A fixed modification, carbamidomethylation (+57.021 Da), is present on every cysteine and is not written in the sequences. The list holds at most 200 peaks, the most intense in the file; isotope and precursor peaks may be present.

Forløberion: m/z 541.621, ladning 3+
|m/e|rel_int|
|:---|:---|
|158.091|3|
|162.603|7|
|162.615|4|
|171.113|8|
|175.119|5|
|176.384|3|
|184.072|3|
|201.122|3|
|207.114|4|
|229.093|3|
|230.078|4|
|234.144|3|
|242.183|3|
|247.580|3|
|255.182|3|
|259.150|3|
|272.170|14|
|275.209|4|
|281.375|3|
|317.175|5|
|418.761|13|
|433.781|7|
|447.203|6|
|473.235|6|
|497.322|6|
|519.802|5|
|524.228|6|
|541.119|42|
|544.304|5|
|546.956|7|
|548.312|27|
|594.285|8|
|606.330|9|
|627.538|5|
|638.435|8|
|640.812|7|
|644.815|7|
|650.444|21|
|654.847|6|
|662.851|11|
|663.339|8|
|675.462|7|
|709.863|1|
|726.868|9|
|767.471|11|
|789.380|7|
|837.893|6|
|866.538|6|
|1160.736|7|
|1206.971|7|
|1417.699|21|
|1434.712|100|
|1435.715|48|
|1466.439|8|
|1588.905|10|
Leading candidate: AVQNDGGDVELHLKK
Reliability: secure, 99%
Modified residues: none; Elemental formula: C69H115N21O24; Theoretical neutral mass: 1621.8424 Da; Explained intensity: 45%; Bond coverage: 8 of 14
Peak labels: y13-H2O at 1434.712, y13-H2O iso1 at 1435.715, y10++ at 548.312, y6 at 767.471, y12++ at 662.851, y13++ at 726.868, b2 at 171.113, y5 at 638.435, y7++ at 433.781, y7 at 866.538, y9++ at 519.802, y2 at 275.209, int. ND at 230.078

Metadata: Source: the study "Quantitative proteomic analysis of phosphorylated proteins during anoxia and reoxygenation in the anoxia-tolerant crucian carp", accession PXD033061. Organism(s): Carassius carassius. Conditions of this sample: material: brain; extract: phosphopeptides (TiO2 enrichment). The protease here was trypsin. Spectra were acquired on Q Exactive.